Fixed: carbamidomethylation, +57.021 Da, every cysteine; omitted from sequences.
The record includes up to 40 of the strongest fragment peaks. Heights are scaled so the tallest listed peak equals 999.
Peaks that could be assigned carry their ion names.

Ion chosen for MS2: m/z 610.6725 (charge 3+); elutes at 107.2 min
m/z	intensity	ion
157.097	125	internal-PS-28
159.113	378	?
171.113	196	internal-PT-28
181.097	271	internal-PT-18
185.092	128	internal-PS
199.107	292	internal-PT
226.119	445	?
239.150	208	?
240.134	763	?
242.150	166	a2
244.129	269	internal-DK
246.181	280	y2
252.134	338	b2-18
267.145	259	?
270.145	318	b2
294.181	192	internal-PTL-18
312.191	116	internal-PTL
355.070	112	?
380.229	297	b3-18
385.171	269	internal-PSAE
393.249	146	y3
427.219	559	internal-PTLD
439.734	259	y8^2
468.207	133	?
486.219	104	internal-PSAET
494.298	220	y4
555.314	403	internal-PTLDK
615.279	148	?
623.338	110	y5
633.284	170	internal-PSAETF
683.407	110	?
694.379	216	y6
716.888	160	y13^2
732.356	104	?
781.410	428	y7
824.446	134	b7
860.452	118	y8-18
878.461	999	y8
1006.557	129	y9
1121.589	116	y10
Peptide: [Formyl]-IQKPTLDKPSAETFVK
Posterior probability: 85%
Molecular formula: C83H136N20O26 | Calculated monoisotopic mass: 1828.9935 Da | Cleavages seen: 11 of 15 | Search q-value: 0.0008 | Stretches of unproven order: I1-Q2, P4-L6, V15-K16

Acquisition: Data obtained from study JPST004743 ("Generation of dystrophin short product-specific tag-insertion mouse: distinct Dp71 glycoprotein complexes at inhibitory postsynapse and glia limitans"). The sample derives from Mus musculus. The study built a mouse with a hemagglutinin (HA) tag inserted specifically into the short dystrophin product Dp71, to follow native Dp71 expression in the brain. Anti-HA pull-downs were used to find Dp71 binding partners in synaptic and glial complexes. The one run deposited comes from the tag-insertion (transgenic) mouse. Anti-HA immunoprecipitation of Dp71 complexes from adult mouse brain tissue; LC-MS/MS on a Q Exactive. Protein cleavage by trypsin. Instrument: Q Exactive, HCD.